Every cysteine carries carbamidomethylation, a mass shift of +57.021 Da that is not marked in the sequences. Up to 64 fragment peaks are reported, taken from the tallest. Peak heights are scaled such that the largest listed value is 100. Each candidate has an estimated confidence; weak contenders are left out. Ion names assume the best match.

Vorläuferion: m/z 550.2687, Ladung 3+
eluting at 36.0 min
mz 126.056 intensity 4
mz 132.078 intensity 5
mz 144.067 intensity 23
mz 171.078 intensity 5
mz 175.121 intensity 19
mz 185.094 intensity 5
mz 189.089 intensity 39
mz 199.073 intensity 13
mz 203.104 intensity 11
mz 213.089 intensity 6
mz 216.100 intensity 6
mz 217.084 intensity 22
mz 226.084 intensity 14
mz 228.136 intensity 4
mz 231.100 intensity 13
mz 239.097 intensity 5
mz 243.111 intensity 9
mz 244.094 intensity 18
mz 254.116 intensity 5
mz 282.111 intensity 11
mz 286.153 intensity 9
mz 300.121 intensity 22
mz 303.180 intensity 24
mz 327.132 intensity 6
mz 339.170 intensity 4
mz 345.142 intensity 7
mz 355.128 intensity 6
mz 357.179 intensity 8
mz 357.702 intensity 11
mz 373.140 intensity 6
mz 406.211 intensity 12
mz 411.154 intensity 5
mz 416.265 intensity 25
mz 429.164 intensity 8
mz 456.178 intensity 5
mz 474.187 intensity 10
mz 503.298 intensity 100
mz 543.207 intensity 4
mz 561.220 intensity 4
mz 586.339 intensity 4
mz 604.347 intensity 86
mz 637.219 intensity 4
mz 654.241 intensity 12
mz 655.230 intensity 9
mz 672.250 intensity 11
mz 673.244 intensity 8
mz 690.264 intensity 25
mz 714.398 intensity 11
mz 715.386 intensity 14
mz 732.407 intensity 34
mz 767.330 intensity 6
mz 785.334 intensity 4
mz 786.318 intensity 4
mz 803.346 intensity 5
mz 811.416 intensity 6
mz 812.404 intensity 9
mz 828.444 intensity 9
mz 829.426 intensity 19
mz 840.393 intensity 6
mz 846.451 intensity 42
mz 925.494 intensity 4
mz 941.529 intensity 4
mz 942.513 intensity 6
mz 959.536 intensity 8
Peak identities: 175.121 (y1), 185.094 (int(TT-H2O)), 189.089 (a2), 199.073 (b2-H2O), 203.104 (int(TT)), 213.089 (int(TE-H2O)), 216.100 (int(EN-CO)), 217.084 (b2), 226.084 (int(EN-H2O)), 228.136 (int(LN)), 231.100 (int(TE)), 243.111 (int(NQ)), 244.094 (int(EN)), 286.153 (y2-NH3), 300.121 (b3-H2O), 303.180 (y2), 327.132 (int(TEN-H2O)), 339.170 (int(NEL-H2O)), 345.142 (int(TEN)), 355.128 (int(ENE-H2O)), 357.179 (int(NEL)), 357.702 (y6-H2O++), 373.140 (int(ENE)), 416.265 (y3), 429.164 (b4-H2O), 474.187 (int(TENE)), 503.298 (y4), 543.207 (b5-H2O), 561.220 (b5), 586.339 (y5-H2O), 604.347 (y5), 672.250 (b6-H2O), 673.244 (b6-NH3), 690.264 (b6), 714.398 (y6-H2O), 715.386 (y6-NH3), 732.407 (y6), 785.334 (b7-H2O), 786.318 (b7-NH3), 803.346 (b7), 828.444 (y7-H2O), 829.426 (y7-NH3), 846.451 (y7), 941.529 (y8-H2O), 942.513 (y8-NH3), 959.536 (y8)
Potential peptides:
* DTTENELNQTSLQR (0.99)
Mods: none; Formula: C65H109N21O29; Calculated mass: 1647.7700 Da; Mass error: +8.6 ppm; Explained intensity: 84%; Cleavages seen: 10 of 13; Protein's organism: Homo sapiens; Observed mass: 1647.784 Da; Order not shown by the fragments: D1-T2, T3-N5

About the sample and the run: The sample comes from Homo sapiens. Protease used: trypsin. Fragmentation was done with HCD.